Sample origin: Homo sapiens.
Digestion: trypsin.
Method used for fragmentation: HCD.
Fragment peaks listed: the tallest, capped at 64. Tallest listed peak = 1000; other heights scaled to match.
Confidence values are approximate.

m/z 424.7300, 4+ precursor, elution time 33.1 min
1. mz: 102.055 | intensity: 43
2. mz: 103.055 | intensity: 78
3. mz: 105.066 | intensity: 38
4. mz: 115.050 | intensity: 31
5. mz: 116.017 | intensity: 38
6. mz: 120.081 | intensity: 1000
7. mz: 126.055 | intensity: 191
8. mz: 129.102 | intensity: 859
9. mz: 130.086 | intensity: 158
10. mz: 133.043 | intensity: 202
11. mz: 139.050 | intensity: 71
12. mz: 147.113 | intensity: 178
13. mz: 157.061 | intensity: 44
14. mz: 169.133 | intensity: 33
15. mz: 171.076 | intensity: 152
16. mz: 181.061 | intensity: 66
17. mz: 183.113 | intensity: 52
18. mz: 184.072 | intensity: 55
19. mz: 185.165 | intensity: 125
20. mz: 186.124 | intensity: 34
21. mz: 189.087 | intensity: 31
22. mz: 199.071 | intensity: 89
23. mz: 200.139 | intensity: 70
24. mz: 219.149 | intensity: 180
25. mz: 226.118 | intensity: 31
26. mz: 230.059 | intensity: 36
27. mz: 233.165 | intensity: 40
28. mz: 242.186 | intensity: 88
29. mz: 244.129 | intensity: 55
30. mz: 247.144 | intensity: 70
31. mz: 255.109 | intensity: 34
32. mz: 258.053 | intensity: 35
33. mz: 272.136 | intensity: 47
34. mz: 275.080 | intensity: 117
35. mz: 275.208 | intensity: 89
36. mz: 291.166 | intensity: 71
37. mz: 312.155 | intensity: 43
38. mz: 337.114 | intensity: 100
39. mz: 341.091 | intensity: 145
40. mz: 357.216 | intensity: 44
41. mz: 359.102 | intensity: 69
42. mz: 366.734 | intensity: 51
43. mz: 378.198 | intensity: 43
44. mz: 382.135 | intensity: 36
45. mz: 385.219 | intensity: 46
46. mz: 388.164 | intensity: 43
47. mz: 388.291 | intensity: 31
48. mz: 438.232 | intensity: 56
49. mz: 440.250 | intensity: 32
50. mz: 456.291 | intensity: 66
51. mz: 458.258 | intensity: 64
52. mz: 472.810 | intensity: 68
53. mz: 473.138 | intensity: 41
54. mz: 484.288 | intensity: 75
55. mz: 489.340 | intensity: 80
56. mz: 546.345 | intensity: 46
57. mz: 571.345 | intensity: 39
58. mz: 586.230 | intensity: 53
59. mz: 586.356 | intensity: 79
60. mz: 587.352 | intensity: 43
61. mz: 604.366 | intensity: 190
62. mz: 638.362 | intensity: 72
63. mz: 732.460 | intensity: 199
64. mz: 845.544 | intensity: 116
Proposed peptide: ESC[+57.0215]N[+0.9840]LFVLKDTLKK
Conf.: fair, 75%
Alternative assignments: ESC[+57.0215]NLFVLKDTLKK with an M+1 precursor [speculative, 25%]
The extra dalton could be deamidation or an isotope peak.
Peak assignments for the leading candidate:
| m/z | ion |
|---|---|
| 147.11 | y1 +K |
| 275.21 | y2 +K |
| 388.29 | y3 +L |
| 489.34 | y4 +T |
| 604.37 | y5 +D |
| 732.46 | y6 +K |
| 366.73 | y6++ |
| 845.54 | y7 +L |
| 472.81 | y8++ +V |
| 546.35 | y9++ +F |
| 129.10 | y1-H2O |
| 130.09 | y1-NH3 |
| 586.36 | y5-H2O |
| 199.07 | b2-H2O |
| 359.10 | b3-H2O |
| 102.06 | a1 |
| 189.09 | a2 |
| 357.22 | int LKD |
| 458.26 | int LKDT |
| 120.08 | imm F |
| 133.04 | imm C(cam) |